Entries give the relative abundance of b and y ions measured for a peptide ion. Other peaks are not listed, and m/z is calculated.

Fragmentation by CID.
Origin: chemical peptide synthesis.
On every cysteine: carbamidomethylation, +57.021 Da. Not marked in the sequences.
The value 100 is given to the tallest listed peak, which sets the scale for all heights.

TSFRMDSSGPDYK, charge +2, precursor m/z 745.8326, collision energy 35
310.176 [38] = y2
485.208 [1] = b9^2
492.257 [3] = b4
500.208 [1] = y9^2
522.256 [5] = y4
578.259 [2] = y10^2
579.277 [7] = y5
591.248 [3] = b11^2
623.297 [3] = b5
651.793 [8] = y11^2
666.309 [6] = y6
672.780 [5] = b12^2
695.309 [3] = y12^2
738.324 [27] = b6
753.341 [16] = y7
825.356 [4] = b7
868.368 [4] = y8
912.388 [9] = b8
969.409 [7] = b9
999.409 [6] = y9
1066.462 [3] = b10
1181.489 [100] = b11
1344.552 [14] = b12

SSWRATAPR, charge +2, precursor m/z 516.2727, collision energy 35
175.119 [21] = y1
272.172 [26] = y2
336.201 [5] = y6^2
343.209 [37] = y3
361.151 [2] = b3
380.690 [1] = b7^2
429.217 [21] = b8^2
444.257 [39] = y4
472.757 [7] = y8^2
588.289 [8] = b5
671.395 [5] = y6
689.337 [19] = b6
760.374 [100] = b7
857.474 [23] = y7

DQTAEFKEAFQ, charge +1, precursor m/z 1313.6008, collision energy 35
494.225 [1] = y4
545.220 [6] = b5
622.320 [13] = y5
692.289 [17] = b6
769.388 [21] = y6
820.384 [8] = b7
898.430 [8] = y7
949.426 [53] = b8
969.468 [8] = y8
1020.463 [74] = b9
1070.515 [8] = y9
1167.532 [100] = b10
1198.574 [26] = y10

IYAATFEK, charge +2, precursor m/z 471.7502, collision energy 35
277.155 [34] = b2
348.192 [7] = b3
415.208 [2] = y7^2
419.229 [2] = b4
423.224 [2] = y3
524.271 [4] = y4
595.309 [13] = y5
666.346 [100] = y6
667.345 [34] = b6
829.409 [12] = y7

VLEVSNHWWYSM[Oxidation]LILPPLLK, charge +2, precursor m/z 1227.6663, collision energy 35
470.334 [6] = y4
567.386 [100] = y5
680.471 [26] = y6
779.405 [14] = b7
793.555 [4] = y7
831.393 [6] = b13^2
838.468 [2] = y13^2
887.935 [4] = b14^2
906.639 [8] = y8
965.484 [16] = b8
993.003 [4] = b16^2
1007.535 [6] = y16^2
1041.530 [4] = b17^2
1053.674 [6] = y9
1057.069 [12] = y17^2
1098.072 [8] = b18^2
1121.590 [8] = y18^2
1140.706 [14] = y10
1151.563 [22] = b9
1154.614 [4] = b19^2
1178.132 [8] = y19^2
1303.769 [16] = y11
1314.627 [16] = b10
1401.659 [6] = b11
1489.849 [22] = y12
1548.694 [8] = b12
1661.778 [8] = b13
1675.928 [16] = y13
1774.862 [28] = b14
1812.987 [4] = y14
1887.946 [88] = b15

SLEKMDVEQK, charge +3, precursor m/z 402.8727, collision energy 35
201.123 [10] = b2
275.171 [2] = y2
375.179 [2] = y6^2
439.226 [4] = y7^2
503.282 [1] = y4
503.747 [100] = y8^2
560.289 [5] = y9^2
618.309 [1] = y5
704.328 [1] = b6
749.350 [1] = y6

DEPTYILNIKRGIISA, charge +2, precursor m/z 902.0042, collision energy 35
443.177 [2] = b4
542.846 [2] = y10^2
599.388 [4] = y11^2
606.241 [5] = b5
616.378 [17] = y6
672.370 [3] = b11^2
680.919 [8] = y12^2
700.880 [5] = b12^2
719.325 [10] = b6
744.473 [20] = y7
757.422 [9] = b13^2
779.969 [100] = y14^2
813.964 [20] = b14^2
832.409 [5] = b7
844.491 [59] = y15^2
857.557 [19] = y8
946.452 [3] = b8
971.600 [24] = y9
1059.536 [9] = b9
1084.684 [33] = y10
1197.768 [20] = y11
1343.732 [9] = b11
1360.831 [4] = y12
1461.879 [2] = y13
1513.837 [3] = b13
1558.932 [2] = y14

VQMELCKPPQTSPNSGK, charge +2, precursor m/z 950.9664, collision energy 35
488.217 [3] = b4
502.262 [12] = y5
570.804 [1] = y11^2
589.294 [6] = y6
601.301 [5] = b5
690.342 [5] = y7
707.361 [3] = y13^2
761.332 [10] = b6
771.883 [3] = y14^2
818.400 [1] = y8
837.403 [14] = y15^2
889.427 [9] = b7
901.432 [2] = y16^2
915.453 [7] = y9
986.480 [2] = b8
1012.506 [100] = y10
1140.601 [13] = y11
1211.591 [3] = b10
1300.631 [11] = y12
1312.639 [3] = b11
1399.671 [7] = b12
1413.715 [6] = y13
1542.758 [2] = y14
1610.766 [1] = b14
1673.799 [2] = y15